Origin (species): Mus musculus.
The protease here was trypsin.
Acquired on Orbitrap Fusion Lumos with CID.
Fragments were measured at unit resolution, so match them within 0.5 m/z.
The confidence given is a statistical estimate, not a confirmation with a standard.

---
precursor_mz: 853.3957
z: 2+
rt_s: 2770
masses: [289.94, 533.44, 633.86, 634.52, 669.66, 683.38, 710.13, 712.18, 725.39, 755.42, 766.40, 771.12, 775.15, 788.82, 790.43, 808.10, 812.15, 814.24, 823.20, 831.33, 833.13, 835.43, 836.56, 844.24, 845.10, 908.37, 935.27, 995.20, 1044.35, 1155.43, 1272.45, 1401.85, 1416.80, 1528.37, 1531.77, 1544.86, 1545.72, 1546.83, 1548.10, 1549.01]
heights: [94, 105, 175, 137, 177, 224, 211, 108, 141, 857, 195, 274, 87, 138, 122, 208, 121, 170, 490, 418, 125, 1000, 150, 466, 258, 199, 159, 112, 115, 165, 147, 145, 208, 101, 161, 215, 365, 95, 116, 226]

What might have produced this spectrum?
{"[TMTpro]-ENYSHHTQDDR": 0.99}

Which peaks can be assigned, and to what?
289.94 = y2+ | 771.12 = y6+ | 908.37 = y7+ | 995.20 = y8+ | 1272.45 = y10+ | 935.27 = b5+ | 1416.80 = b9+ | 1531.77 = b10+ | 766.40 = b10++ | 1155.43 = b7-H2O+ | 683.38 = a3+ | 844.24 = parent-H2O++

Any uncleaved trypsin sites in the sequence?
No, none.

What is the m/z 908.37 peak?
m/z 908.37, ion y7+, the last 7 residues (HHTQDDR), charge 1+.

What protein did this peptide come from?
TAF15 RNA polymerase II, TATA box binding protein (TBP)-associated factor (Taf15, Q8BQ46), residues 152 to 162.

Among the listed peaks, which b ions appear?
b5, b9 and b10.